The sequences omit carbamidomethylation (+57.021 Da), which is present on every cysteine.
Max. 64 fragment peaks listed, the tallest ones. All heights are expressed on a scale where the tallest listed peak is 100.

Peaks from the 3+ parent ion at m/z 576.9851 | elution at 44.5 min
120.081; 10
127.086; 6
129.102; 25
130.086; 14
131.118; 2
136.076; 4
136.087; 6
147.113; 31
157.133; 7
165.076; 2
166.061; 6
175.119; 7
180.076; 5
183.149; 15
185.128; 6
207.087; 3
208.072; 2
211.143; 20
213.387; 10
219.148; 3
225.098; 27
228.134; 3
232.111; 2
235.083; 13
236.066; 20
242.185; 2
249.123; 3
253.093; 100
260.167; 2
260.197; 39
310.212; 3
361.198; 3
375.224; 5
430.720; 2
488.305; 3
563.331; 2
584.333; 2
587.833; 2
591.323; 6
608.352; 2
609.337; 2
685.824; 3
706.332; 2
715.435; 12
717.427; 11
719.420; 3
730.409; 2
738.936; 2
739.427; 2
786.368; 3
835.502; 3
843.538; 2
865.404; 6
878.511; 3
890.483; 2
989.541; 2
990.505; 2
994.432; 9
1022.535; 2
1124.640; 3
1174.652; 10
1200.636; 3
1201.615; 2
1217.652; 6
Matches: unknown

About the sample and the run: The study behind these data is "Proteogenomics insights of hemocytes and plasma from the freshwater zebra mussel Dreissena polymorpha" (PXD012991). Taxon: Dreissena polymorpha. The proteins had been digested by trypsin. Data were collected on Q Exactive.